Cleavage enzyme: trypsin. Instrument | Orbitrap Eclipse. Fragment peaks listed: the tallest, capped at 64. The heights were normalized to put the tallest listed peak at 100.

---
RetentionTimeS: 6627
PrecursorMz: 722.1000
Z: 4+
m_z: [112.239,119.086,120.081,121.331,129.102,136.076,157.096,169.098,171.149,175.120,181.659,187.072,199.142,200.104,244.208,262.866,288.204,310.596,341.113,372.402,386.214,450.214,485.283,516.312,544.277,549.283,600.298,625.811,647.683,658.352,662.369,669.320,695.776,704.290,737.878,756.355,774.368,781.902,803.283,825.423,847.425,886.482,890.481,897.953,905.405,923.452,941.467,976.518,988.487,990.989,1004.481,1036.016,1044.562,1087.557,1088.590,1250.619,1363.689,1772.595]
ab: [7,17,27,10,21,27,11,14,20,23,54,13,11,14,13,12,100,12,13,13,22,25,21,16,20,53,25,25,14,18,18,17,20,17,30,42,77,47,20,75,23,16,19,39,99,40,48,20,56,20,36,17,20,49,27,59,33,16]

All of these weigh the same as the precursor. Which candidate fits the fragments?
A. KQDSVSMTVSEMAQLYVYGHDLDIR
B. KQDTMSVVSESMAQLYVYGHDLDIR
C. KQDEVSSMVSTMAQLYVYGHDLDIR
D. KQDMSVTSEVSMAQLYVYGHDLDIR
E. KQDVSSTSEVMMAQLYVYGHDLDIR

Select C (KQDEVSSMVSTMAQLYVYGHDLDIR). Count of matched b and y ions: 12 for A, 12 for B, 19 for C, 12 for D and 12 for E.

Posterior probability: 99%
Peak assignments: 120.081 is b2-H2O++ | 136.076 is Y immonium | 175.120 is y1+ | 200.104 is internal-AQ | 288.204 is y2+ | 516.312 is y4+ | 544.277 is y9++ | 600.298 is b5+ | 625.811 is y10++ | 669.320 is b6-H2O+ | 737.878 is y12-NH3++ | 756.355 is b7-H2O+ | 774.368 is b7+ | 781.902 is y13++ | 825.423 is y7+ | 847.425 is y14++ | 897.953 is y15++ | 905.405 is b8+ | 941.467 is y16++ | 988.487 is y8+ | 990.989 is y17++ | 1004.481 is b9+ | 1087.557 is y9+ | 1250.619 is y10+ | 1363.689 is y11+